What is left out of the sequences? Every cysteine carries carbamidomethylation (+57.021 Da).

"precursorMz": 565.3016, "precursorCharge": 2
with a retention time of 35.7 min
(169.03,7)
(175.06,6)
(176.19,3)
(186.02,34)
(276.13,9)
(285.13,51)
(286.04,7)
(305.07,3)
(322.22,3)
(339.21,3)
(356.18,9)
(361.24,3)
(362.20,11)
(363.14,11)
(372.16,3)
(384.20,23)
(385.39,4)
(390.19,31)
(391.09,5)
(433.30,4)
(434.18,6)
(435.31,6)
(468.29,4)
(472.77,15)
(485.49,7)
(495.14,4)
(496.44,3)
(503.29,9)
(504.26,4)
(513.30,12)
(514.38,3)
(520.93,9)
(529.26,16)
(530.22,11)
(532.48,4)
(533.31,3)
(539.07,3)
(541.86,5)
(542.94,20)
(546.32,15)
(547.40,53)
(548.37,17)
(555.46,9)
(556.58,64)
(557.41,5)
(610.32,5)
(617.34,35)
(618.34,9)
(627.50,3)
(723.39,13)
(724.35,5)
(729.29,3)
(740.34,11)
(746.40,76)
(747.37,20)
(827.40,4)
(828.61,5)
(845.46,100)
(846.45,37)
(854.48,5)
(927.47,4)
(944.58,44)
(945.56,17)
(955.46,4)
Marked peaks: 169.03: b2-NH3, 175.06: y1, 186.02: b2, 276.13: y2, 285.13: b3, 356.18: a4, 372.16: y3-H2O, 384.20: b4, 385.39: b4 isotope, 390.19: y3, 391.09: y3 isotope, 472.77: y8^2+, 503.29: y4, 504.26: y4 isotope, 513.30: b5, 514.38: b5 isotope, 556.58: parent-H2O^2+, 610.32: b6-NH3, 617.34: y5, 618.34: y5 isotope, 723.39: b7-NH3, 724.35: b7-NH3 isotope, 729.29: y6-NH3, 740.34: b7, 746.40: y6, 747.37: y6 isotope, 827.40: y7-H2O, 845.46: y7, 846.45: y7 isotope, 854.48: b8, 944.58: y8, 945.56: y8 isotope, 955.46: b9
Possible sequences:
- GQVVENLNTR - 99%
Modified residues: none | Formula: C46H80N16O17 | Bond coverage: 8 of 9 | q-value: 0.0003 | Source protein: Protein involved in sex pheromone biosynthesis (HNR31_003673, A0A7W0C128) | Species: Thermaerobacillus caldiproteolyticus | Observed mass: 1128.589 Da

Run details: Biological source: Thermaerobacillus caldiproteolyticus. Proteins were subjected to digestion with trypsin. Acquired on LTQ Orbitrap Elite with CID. Fragments were measured at unit resolution, so match them within 0.5 m/z.